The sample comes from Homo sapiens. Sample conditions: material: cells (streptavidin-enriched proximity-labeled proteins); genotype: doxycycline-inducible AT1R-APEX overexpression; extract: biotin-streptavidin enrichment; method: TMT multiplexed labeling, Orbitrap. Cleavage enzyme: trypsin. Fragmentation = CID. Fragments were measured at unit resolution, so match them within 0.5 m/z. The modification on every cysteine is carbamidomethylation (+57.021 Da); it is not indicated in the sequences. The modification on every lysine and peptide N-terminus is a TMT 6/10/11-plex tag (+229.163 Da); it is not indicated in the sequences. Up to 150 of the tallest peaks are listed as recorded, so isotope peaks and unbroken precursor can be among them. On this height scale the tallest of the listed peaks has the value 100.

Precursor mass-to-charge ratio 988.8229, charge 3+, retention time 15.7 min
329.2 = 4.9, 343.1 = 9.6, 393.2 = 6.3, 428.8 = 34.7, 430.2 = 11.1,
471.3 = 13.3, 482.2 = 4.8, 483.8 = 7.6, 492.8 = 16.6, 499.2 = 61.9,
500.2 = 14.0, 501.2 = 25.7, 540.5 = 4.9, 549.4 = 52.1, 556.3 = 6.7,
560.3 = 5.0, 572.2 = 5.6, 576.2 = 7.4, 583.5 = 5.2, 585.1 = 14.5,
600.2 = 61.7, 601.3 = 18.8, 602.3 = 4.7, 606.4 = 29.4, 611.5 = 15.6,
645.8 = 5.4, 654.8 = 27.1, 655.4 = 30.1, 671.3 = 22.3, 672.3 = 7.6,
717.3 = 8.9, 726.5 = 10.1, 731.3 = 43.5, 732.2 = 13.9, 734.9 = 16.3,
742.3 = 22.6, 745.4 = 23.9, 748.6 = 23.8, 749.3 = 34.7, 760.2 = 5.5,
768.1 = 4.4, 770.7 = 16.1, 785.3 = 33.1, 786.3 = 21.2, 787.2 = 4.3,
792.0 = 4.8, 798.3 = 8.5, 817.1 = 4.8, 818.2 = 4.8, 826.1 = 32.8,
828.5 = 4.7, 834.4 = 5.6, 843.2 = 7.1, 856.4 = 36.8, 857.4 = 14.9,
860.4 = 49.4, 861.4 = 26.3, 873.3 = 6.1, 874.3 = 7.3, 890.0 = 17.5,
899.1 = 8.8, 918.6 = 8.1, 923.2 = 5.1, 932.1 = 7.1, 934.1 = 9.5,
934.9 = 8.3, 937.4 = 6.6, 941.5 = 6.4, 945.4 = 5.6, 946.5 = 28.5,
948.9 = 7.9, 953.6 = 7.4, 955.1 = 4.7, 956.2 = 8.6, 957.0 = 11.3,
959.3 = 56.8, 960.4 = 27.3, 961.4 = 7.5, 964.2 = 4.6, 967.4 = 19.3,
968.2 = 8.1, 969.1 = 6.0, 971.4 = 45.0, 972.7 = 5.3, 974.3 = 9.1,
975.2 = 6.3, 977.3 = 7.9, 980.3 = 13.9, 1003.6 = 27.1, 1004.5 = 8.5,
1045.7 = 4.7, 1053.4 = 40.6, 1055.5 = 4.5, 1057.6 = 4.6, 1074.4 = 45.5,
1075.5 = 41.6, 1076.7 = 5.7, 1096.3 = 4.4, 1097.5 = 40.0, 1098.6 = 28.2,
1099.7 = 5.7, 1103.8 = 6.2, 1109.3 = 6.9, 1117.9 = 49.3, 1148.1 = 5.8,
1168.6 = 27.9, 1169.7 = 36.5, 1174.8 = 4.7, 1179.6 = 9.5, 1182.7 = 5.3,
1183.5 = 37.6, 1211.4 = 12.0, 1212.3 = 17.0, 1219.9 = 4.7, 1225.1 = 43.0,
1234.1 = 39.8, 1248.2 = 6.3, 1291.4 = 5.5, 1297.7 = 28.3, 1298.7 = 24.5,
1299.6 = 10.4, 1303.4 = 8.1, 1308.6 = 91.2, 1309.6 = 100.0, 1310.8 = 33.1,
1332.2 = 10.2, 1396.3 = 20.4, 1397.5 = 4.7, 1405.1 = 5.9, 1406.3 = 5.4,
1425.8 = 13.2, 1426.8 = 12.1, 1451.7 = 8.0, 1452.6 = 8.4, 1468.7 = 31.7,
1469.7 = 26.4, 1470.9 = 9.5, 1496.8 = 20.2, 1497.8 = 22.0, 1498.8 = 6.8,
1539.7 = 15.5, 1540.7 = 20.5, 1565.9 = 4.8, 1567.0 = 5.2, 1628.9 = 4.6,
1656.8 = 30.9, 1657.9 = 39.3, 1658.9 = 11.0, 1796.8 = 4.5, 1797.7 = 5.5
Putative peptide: LQEANAQLAEQACPHDVEMTPVQR - 0.99
Intensity explained: 53% | Source protein: Lethal(2) giant larvae protein homolog 1 (LLGL1, Q15334) | Position in protein: 685-708
Labelled peaks:
| m/z | ion |
|---|---|
| 343.1 | b1 |
| 471.3 | b2 |
| 482.2 | y4-NH3 |
| 499.2 | y4 |
| 500.2 | y4 iso1 |
| 572.2 | a3 |
| 600.2 | y5 or b3 |
| 606.4 | y10^2 |
| 654.8 | y11^2 |
| 671.3 | b4 |
| 672.3 | b4 iso1 |
| 731.3 | y6 |
| 732.2 | y6 iso1 |
| 734.9 | y12^2 |
| 749.3 | b12^2 |
| 770.7 | y13^2 |
| 785.3 | b5 |
| 786.3 | b5 iso1 |
| 834.4 | y14^2 |
| 856.4 | b6 |
| 857.4 | b6 iso1 |
| 860.4 | y7 |
| 861.4 | y7 iso1 |
| 899.1 | y15^2 |
| 946.5 | b15^2 |
| 959.3 | y8 |
| 960.4 | y8 iso1 |
| 967.4 | b7-NH3 |
| 968.2 | b7-NH3 iso1 |
| 1003.6 | b16^2 |
| 1053.4 | b17^2 |
| 1074.4 | y9 |
| 1097.5 | b8 |
| 1098.6 | b8 iso1 |
| 1117.9 | b18^2 |
| 1168.6 | b9 |
| 1183.5 | y21^2 or b19^2 |
| 1211.4 | y10 |
| 1297.7 | b10 |
| 1298.7 | b10 iso1 |
| 1308.6 | y11 |
| 1425.8 | b11 |
| 1426.8 | b11 iso1 |
| 1468.7 | y12 |
| 1469.7 | y12 iso1 |
| 1496.8 | b12 |
| 1497.8 | b12 iso1 |
| 1539.7 | y13 |
| 1656.8 | b13 |
| 1657.9 | b13 iso1 |
| 1796.8 | y15 |
| 1797.7 | y15 iso1 |